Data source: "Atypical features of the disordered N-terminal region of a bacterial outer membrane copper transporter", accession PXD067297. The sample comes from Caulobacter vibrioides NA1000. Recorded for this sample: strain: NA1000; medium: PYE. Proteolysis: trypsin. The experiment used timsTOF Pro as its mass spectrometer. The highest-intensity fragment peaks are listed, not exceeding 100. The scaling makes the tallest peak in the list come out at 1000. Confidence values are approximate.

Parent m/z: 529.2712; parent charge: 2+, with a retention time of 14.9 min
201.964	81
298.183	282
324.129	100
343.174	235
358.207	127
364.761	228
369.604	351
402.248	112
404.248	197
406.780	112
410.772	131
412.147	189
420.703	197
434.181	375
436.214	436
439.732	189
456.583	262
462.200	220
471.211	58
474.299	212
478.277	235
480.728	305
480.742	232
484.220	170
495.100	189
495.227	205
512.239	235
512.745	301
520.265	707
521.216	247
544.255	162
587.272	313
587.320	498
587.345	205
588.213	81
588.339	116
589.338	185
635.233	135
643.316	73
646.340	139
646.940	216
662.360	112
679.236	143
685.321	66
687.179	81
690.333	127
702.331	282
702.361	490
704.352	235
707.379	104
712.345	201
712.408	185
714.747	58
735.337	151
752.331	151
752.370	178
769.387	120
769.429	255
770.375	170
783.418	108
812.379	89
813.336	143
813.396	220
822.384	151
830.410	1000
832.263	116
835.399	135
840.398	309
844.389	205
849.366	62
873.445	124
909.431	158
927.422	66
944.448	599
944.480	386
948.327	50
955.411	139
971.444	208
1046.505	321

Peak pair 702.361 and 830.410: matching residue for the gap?
Gap 128.049: glutamine (Q), residue mass 128.059.

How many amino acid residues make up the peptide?
9 residues long.

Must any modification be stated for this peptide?
No, there is none to report.

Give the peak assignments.
mz,ion
343.17,y6-NH3++
402.25,y3+
471.21,b4+
520.27,p-H2O++
587.32,y5+
685.32,y6-NH3+
702.36,y6+
752.37,b7-NH3+
769.39,b7+
813.40,y7-NH3+
830.41,y7+
927.42,y8-NH3+
944.45,y8+

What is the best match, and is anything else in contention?
1. INQDGQLNR [high, 99%]